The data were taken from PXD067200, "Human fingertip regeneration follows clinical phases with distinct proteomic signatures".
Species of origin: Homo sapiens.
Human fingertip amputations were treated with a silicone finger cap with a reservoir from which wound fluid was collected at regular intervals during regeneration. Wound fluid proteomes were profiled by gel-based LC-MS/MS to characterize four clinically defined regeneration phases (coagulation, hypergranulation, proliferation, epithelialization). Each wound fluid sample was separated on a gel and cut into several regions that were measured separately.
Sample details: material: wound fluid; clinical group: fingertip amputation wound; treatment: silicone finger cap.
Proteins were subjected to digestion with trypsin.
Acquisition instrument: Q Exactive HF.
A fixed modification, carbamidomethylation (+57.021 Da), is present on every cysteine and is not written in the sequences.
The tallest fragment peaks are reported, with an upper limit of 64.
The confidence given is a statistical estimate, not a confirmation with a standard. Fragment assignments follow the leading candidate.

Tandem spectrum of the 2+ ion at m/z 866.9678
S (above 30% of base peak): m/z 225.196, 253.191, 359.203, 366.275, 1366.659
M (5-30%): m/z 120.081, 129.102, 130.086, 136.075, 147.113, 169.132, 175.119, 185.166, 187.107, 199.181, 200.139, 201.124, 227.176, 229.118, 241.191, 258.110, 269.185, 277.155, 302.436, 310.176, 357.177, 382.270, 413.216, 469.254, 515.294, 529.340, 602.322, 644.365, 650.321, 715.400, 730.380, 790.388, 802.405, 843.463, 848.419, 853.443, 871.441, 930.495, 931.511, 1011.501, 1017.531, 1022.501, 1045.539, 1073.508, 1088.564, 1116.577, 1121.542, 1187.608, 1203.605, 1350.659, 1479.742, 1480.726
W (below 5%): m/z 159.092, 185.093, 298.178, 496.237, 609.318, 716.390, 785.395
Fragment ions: 136.075 imm Y, 175.119 y1, 359.203 y3, 515.294 y5, 602.322 y6, 730.380 y7, 843.463 y8, 930.495 y9, 1017.531 y10, 1088.564 y11
Call: (fo)-RLIYAASSLQSGVPSR [0.45]; else RLIYAAS(fo)SLQSGVPSR [0.20]
The peaks do not settle the modification site.